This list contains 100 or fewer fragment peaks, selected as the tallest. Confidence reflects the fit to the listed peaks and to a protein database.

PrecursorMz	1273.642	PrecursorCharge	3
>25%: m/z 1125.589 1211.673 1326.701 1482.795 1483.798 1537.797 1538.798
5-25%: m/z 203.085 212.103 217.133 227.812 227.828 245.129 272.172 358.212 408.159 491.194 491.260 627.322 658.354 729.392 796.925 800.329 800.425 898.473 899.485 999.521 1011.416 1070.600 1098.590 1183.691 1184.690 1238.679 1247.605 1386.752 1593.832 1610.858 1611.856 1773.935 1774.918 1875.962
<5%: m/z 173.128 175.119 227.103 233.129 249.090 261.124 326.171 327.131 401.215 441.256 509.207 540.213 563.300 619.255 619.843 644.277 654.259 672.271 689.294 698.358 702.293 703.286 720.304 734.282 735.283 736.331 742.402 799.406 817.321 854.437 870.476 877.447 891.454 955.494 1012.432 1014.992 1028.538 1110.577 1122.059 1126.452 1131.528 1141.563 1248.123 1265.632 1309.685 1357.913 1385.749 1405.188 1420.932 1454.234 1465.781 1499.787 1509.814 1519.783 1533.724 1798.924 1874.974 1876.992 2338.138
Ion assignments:
- 175.119: y1 +R
- 272.172: y2 +P
- 401.215: y3 +E
- 658.354: y6 +GSI
- 729.392: y7 +A
- 800.425: y8 +A
- 899.485: y9 +V
- 1028.538: y10 +E
- 1125.589: y11 +P
- 563.300: y11^2
- 1238.679: y12 +L
- 619.843: y12^2
- 1385.749: y13 +F
- 1482.795: y14 +P
- 1610.858: y15 +Q
- 1773.935: y16 +Y
- 1874.974: y17 +T
- 1141.563: y20^2 +PYM(ox)
- 441.256: b4
- 627.322: b6 +GE
- 698.358: b7 +A
- 799.406: b8 +T
- 898.473: b9 +V
- 999.521: b10 +T
- 1098.590: b11 +V
- 1211.673: b12 +I
- 1326.701: b13 +D
- 1537.797: b15 +PN
- 1465.781: y14-NH3
- 1593.832: y15-NH3
- 796.925: y15-H2O^2
- 491.260: b10-H2O^2
- 1309.685: b13-NH3
- 1519.783: b15-H2O
- 1014.992: b19-NH3^2
- 870.476: a9
- 1070.600: a11
- 212.103: internal-PN
- 217.133: internal-PF-CO
- 227.103: internal-PE
- 233.129: internal-PY-CO
- 245.129: internal-PF
- 249.090: internal-M(ox)T
- 261.124: internal-PY
- 326.171: internal-IDP
- 327.131: internal-DPN
- 358.212: internal-PFL
- 408.159: internal-PYM(ox)
- 509.207: internal-PYM(ox)T
- 540.213: internal-M(ox)TYQ
- 619.255: internal-PNPYM(ox)
- 672.271: internal-PYM(ox)TY
- 720.304: internal-PNPYM(ox)T
- 800.329: internal-PYM(ox)TYQ
- 1386.752: y13+i
- 1483.798: y14+i
- 1538.798: b15+i
- 1611.856: y15+i
Match: NLGRGEATVTVIDPNPYM(ox)TYQPFLPEVAAGSIEPR (confidence 0.98)
PTMs: oxidation on M18 | Molecular formula: C170H264N44O54S | Calculated monoisotopic mass: 3817.8985 Da | Share of listed intensity explained: 83% | Cleavages seen: 25 of 34 | Neutral mass: 3817.904 Da | Order not fixed by the main ion series: N1-R4, G5-E6, P14-N15, P16-M18, G30-I32

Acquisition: Conditions of this sample: material: bacterial colonies isolated from retail chicken meat; medium: selective agar, microaerobic, 37 °C; extract: whole-cell lysate, in-gel trypsin digest. Digestion enzyme: trypsin. Spectrometer: Orbitrap Exploris 240.